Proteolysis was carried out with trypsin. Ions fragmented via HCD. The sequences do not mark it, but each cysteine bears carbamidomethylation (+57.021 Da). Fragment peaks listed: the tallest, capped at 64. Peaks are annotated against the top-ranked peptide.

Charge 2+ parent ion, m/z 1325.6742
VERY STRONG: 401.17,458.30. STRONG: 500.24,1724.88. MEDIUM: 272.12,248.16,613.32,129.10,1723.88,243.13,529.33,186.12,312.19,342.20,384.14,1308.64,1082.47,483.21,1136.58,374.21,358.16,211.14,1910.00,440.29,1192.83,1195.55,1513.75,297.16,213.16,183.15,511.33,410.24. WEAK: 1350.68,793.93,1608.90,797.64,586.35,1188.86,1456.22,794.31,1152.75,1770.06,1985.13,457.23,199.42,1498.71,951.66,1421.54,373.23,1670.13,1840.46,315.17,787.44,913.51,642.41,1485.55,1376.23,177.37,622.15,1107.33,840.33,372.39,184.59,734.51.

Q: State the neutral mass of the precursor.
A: 2649.334 Da, found by subtracting 1.00728 from the m/z and multiplying the difference by 2.

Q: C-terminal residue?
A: Lysine [K].

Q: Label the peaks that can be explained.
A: 248.16 (y2 +TK), 458.30 (y4 +PL), 529.33 (y5 +A), 642.41 (y6 +L), 1136.58 (y10), 1350.68 (y12 +VD), 1513.75 (y13 +Y), 1723.88 (y15 +PI), 272.12 (b2 +[+43.0058]-DI), 401.17 (b3 +E), 500.24 (b4 +V), 613.32 (b5 +L), 129.10 (y1-H2O), 440.29 (y4-H2O), 511.33 (y5-H2O), 183.15 (int(PI-CO)), 186.12 (int(GK)), 211.14 (int(PI)), 213.16 (int(VL)), 243.13 (int(IE)), 297.16 (int(EGK-H2O)), 312.19 (int(PLT)), 315.17 (int(EGK)), 342.20 (int(IEV)), 374.21 (int(PIY)), 1724.88 (y15 iso1)

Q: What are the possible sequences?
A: [+43.0058]-DIEVLEGKPIYVDCYGNLAPLTK, 99%

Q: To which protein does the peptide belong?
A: Ankyrin-3 (ANK3, Q12955), residues 1356 to 1378.

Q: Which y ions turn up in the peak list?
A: y2, y4, y5, y6, y10, y12, y13 and y15.